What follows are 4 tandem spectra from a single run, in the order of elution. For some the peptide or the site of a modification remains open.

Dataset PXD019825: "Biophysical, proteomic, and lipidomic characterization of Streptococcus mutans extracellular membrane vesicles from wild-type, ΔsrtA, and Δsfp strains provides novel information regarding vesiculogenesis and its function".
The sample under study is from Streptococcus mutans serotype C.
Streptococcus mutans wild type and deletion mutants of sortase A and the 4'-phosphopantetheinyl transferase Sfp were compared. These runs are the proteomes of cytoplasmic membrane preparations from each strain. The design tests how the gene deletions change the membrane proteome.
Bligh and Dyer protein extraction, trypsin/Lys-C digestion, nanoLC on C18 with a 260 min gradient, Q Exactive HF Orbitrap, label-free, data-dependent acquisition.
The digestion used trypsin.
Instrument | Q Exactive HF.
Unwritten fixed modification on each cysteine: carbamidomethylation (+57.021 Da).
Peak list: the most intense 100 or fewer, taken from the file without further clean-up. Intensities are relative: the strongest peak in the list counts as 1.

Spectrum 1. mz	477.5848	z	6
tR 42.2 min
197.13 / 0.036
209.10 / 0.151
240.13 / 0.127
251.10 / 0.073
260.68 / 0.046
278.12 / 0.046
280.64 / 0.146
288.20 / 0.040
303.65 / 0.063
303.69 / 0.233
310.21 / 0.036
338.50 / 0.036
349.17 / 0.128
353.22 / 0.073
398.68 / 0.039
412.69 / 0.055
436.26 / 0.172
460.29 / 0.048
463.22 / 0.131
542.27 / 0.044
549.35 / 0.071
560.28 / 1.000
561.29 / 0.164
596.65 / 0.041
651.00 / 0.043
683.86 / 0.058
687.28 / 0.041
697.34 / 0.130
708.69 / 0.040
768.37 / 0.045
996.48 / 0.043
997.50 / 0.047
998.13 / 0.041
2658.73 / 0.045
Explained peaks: 463.22 y4; 560.28 y5 +P; 280.64 y5++; 697.34 y6 +H; 349.17 y6++; 768.37 y7 +A; 996.48 y9 +DL; 683.86 y12++ +KEI; 596.65 y16+++; 651.00 y17+++ +Y; 542.27 y5-H2O; 240.13 b2-NH3; 436.26 b4-NH3; 549.35 b5-NH3; 197.13 int. PV; 209.10 int. AH; 278.12 int. YN; 310.21 int. PVL; 561.29 y5 isotope
Match: QKPVLATGDYNVAHKEIDLAHPSSNR 90%

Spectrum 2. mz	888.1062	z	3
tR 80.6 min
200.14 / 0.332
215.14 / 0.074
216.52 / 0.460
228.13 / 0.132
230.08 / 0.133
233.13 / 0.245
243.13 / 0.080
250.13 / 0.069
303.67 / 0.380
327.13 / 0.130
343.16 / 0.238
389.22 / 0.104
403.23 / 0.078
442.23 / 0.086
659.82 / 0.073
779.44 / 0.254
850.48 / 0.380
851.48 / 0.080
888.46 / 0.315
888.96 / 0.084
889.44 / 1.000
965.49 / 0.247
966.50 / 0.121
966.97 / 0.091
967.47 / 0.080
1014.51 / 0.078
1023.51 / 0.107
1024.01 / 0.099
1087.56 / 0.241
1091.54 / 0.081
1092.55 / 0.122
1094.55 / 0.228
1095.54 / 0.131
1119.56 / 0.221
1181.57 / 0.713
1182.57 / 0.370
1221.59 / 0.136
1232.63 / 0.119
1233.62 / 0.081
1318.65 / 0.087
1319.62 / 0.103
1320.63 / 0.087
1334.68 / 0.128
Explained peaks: 779.44 y7; 850.48 y8 +A; 965.49 y9 +D; 1094.55 y10 +E; 1181.57 y11 +S; 1318.65 y12 +H; 659.82 y12++; 230.08 b2 +ND; 327.13 b3 +P; 1014.51 y18-NH3++; 228.13 int. GGL; 389.22 int. PYK; 851.48 y8 isotope; 966.50 y9 isotope; 1095.54 y10 isotope; 1182.57 y11 isotope
Match: NDPYKLELIEEHSEDAGGLTIYR 90%
From protein: Threonine--tRNA ligase (thrS, Q8DT12)

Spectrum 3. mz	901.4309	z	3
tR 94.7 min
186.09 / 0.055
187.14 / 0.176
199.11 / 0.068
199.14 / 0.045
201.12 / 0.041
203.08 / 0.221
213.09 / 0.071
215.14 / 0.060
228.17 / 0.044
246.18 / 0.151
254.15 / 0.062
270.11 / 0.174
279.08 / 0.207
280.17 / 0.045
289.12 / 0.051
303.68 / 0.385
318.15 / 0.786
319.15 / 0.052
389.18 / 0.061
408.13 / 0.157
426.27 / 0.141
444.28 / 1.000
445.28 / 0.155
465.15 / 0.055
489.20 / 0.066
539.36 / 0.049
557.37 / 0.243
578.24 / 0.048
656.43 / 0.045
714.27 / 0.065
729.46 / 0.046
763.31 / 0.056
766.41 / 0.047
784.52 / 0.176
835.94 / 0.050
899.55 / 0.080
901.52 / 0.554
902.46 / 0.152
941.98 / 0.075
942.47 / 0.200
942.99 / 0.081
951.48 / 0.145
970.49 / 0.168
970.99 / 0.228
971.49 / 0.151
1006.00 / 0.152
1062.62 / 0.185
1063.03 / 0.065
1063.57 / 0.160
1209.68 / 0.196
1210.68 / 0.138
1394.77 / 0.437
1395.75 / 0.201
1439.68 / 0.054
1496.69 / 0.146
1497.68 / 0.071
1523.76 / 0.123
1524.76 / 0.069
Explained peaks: 246.18 y2 +VK; 444.28 y4 +PT; 557.37 y5 +L; 656.43 y6 +V; 784.52 y7 +K; 899.55 y8 +D; 1062.62 y9 +Y; 1209.68 y10 +F; 1394.77 y12 +GQ; 835.94 y14++ +FE; 941.98 y16++ +PD; 970.49 y17++ +G; 1006.00 y18++ +A; 1063.03 y19++ +N; 318.15 b3 +GIM(ox); 578.24 b5 +ME; 763.31 b7 +NA; 228.17 y2-H2O; 426.27 y4-H2O; 539.36 y5-H2O; 254.15 b3-CH4SO; 186.09 int. NA; 199.11 int. PT; 201.12 int. TV; 213.09 int. PD; 270.11 int. GPD; 279.08 int. M(ox)M; 408.13 int. M(ox)ME; 319.15 b3 isotope; 445.28 y4 isotope; 970.99 y17++ isotope; 971.49 y17++ 2nd isotope; 1210.68 y10 isotope
Match: GIM(ox)MENAGPDFEGQFYDKVLPTVK 95%
From protein: Isoleucine--tRNA ligase (ileS, Q8DVD3)

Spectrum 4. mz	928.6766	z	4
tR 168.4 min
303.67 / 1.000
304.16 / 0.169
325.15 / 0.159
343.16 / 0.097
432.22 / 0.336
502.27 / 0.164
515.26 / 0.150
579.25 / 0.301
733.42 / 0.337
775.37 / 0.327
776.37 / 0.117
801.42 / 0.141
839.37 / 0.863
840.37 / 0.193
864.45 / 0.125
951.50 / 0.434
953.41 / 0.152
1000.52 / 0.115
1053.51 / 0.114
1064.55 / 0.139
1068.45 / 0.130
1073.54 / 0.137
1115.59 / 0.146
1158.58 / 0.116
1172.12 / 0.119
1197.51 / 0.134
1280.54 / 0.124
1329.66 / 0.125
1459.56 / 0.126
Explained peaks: 304.16 y2 +ER; 432.22 y3 +Q; 579.25 y4 +M(ox); 839.37 y6 +PY; 953.41 y7 +N; 343.16 b3 +EVN; 515.26 y4-CH4SO; 775.37 y6-CH4SO; 325.15 b3-H2O; 1053.51 b10-H2O
Match: EVNAESALKEVTDMFVTLFENM(ox)EDNPYM(ox)QER 30%; or EVNAESALKEVTDM(ox)FVTLFENMEDNPYM(ox)QER 25%
Same sequence; the site is what is uncertain.